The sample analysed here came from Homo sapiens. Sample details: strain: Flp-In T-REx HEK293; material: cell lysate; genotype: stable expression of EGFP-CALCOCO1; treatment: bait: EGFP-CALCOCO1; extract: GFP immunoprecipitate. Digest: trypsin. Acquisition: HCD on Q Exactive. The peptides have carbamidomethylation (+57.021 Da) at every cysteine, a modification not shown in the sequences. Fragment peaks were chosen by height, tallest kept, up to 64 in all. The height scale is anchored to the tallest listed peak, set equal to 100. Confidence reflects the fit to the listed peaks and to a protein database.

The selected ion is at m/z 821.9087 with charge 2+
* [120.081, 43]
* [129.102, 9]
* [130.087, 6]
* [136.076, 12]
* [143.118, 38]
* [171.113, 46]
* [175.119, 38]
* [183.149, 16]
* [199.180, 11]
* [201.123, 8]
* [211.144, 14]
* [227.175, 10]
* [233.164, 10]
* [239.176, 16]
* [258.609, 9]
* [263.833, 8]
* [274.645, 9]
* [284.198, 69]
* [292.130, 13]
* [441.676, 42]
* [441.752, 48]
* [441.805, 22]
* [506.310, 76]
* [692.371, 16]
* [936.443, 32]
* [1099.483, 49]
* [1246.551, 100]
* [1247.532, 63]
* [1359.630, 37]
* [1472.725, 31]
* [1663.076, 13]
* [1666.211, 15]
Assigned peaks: 1246.551 is y10, 506.310 is y4, 284.198 is b3, 1099.483 is y9, 171.113 is b2, 120.081 is imm F, 143.118 is a2, 175.119 is y1, 1359.630 is y11, 936.443 is y8, 1472.725 is y12, 692.371 is y6, 199.180 is internal LL-28, 227.175 is internal LL
Suggested sequence: GLLLFM(+31.99)DEADAFLR
Confidence in the match: 0.90
PTMs: dioxidation on M6
Calculated mass: 1641.8072 Da
Share of listed intensity explained: 64%
Bonds covered: 8 of 13
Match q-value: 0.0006
Order not shown by the fragments: G1-L2, D7-E8, A9-D10, A11-L13